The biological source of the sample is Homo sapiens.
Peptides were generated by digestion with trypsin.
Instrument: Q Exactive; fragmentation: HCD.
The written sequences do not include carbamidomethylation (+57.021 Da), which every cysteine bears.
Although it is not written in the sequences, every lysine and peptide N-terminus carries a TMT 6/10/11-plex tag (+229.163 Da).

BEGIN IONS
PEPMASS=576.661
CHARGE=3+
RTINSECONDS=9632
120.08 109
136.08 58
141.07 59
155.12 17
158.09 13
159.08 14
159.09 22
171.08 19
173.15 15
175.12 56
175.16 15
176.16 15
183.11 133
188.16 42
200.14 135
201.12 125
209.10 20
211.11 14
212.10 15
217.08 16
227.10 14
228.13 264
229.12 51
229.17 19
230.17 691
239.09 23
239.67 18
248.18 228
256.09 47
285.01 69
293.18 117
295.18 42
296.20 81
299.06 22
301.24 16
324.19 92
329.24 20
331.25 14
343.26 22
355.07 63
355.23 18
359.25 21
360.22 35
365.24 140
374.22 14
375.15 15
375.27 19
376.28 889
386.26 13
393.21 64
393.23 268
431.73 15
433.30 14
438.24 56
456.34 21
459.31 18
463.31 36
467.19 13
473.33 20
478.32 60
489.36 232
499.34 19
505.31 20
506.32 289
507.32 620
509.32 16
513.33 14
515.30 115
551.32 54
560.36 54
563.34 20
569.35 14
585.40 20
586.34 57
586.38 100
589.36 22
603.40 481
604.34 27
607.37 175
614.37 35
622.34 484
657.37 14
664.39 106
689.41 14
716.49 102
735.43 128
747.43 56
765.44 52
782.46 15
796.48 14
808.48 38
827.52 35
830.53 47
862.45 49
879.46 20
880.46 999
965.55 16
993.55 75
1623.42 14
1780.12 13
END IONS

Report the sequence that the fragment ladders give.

The precursor appears at m/z 576.661 with charge 3+; its neutral mass is 1726.961 Da.

y series | from C-terminus | start H2O + H+ (19.018):
y1 376.28: +357.26 = K(+229.16)
y2 507.32: +131.04 = M
y3 622.34: +115.02 = D
y4 735.43: +113.09 = L/I
What is left from the last y ion to MH+: 992.54 = an open gap

b ladder (N-terminus first), start = proton (1.007):
b1 393.23: +392.22 = Y with the terminal +229.16
b2 506.32: +113.09 = L/I
b3 607.37: +101.05 = T
b4 664.39: +57.02 = G
b5 765.44: +101.05 = T
b6 880.46: +115.02 = D
b7 993.55: +113.09 = L/I

YITGTDILDMK is the matched peptide, and its calculated mass is 1726.958 Da. The mass differences alone cannot distinguish L from I.

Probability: 99%
What each peak is: Y immonium (136.08), internal TG-H2O (141.07), internal TG (159.08), internal DI-CO (201.12), internal TD (217.08), internal DI (229.12), intact tag (230.17), y1-NH3 (359.25), a1 (365.24), internal TGTD (375.15), y1 (376.28), b1 (393.23), a2 (478.32), b2 (506.32), y2 (507.32), b3-H2O (589.36), y3-H2O (604.34), b3 (607.37), y3 (622.34), b4 (664.39), y4 (735.43), b5-H2O (747.43), b5 (765.44), b6-H2O (862.45), b6 (880.46), a7 (965.55), b7 (993.55)